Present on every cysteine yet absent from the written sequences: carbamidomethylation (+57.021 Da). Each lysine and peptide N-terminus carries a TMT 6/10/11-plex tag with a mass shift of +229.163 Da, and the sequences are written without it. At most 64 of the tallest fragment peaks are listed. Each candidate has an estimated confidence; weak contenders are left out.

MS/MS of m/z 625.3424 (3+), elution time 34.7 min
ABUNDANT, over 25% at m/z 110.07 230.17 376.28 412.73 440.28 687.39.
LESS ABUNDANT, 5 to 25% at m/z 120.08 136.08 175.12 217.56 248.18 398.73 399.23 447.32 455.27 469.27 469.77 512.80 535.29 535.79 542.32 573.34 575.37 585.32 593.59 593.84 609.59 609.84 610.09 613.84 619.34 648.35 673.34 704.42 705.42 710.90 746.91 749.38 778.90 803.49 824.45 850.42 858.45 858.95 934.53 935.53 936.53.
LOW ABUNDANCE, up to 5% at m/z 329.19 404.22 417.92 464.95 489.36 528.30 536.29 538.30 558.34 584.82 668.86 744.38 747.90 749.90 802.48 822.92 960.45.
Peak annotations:
ion	m/z
y1	175.12
y4	538.30
y6++	512.80
y8++	613.84
y11++	749.38
b4	648.35
b6	850.42
b8++	668.86
precursor-H2O+++	619.34
F immonium	120.08
Y immonium	136.08
intact tag	230.17
Call: FGVDSDKELSYR [probable, 90%]
Modifications: only the fixed ones; Mass error: +3.5 ppm; Matched intensity: 14%; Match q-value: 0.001; Species: Rattus norvegicus; Precursor neutral mass: 1873.005 Da
Likely co-fragmented peptide: ETLNHLMVEQAK, charge 3, m/z 624.36; its peaks: y1 376.28, y2 447.32, y3 575.37, b4 687.39, y4 704.42, y5 803.49, b5 824.45, y6 934.53

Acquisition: The sample derives from Rattus norvegicus. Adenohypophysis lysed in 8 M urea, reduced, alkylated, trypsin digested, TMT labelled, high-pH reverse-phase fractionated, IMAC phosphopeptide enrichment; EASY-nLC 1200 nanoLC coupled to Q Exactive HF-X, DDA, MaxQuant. Recorded for this sample: material: adenohypophysis; multiplexed conditions: negative control and GnRH (gonadorelin) treated. Proteins were proteolysed with trypsin. Fragmentation was done with HCD.